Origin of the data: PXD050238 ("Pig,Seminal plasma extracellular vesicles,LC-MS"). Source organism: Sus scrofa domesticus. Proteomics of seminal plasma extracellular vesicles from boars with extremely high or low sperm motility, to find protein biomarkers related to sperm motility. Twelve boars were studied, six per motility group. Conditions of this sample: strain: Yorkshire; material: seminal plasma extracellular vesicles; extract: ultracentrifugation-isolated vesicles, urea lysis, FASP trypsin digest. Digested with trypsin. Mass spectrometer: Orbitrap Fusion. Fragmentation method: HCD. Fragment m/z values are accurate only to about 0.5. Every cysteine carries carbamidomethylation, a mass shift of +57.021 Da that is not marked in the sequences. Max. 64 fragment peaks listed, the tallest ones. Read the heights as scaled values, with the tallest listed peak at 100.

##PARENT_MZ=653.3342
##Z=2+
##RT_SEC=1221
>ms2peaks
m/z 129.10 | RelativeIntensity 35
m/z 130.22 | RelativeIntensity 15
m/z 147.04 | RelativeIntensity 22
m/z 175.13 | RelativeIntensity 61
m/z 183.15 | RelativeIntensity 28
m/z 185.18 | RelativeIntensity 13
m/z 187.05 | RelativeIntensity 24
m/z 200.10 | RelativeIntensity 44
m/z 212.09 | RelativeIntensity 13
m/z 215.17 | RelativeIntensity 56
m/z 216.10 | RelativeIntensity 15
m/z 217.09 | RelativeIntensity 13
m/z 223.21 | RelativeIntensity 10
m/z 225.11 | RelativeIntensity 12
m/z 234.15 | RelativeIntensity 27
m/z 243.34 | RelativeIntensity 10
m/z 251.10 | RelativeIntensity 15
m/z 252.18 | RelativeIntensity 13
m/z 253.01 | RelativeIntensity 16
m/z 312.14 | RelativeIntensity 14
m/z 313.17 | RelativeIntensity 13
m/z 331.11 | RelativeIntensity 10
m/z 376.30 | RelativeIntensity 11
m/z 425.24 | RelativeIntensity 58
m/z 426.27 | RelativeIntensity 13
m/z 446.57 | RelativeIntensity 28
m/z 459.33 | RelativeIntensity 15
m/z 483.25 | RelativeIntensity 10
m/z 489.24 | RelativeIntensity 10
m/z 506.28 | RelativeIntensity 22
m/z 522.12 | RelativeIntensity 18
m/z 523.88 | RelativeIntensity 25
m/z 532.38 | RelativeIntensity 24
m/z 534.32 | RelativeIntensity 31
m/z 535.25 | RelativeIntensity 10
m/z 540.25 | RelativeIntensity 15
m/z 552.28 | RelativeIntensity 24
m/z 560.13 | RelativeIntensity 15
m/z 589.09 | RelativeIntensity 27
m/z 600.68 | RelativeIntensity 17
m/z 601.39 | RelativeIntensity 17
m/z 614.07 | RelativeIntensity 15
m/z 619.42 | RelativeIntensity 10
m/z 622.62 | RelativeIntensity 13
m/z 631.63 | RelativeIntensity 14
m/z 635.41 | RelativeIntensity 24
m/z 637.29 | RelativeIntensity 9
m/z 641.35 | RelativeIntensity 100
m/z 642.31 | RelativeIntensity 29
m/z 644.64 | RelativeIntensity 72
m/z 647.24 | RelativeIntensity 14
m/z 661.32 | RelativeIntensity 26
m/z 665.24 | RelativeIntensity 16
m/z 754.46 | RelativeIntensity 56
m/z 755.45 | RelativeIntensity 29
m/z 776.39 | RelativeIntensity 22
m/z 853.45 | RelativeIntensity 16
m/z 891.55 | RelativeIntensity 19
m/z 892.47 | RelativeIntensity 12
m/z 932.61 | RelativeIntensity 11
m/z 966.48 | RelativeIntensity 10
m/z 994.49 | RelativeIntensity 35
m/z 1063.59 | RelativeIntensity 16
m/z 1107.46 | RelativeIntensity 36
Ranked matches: {"ELGDHITN[Deamidated]LHR": "very likely, 95%"}
Mods: deamidation on N8
Molecular formula: C55H88N18O19
Monoisotopic mass: 1304.6473 Da
Precursor error: +5.0 ppm
Share of listed intensity explained: 50%
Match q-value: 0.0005
Labelled peaks: y1 (175.13); a2 (215.17); b2-18 (225.11); y2 (312.14); y3 (425.24); y3 iso1 (426.27); y9^2 (532.38); b5-18 (534.32); b5-18 iso1 (535.25); y4 (540.25); b5 (552.28); y5 (641.35); y5 iso1 (642.31); precursor-18^2 (644.64); b6-18 (647.24); b6 (665.24); y6 (754.46); y6 iso1 (755.45); a8 (853.45); y7 (891.55); y7 iso1 (892.47); a9 (966.48); b9 (994.49); y9 (1063.59)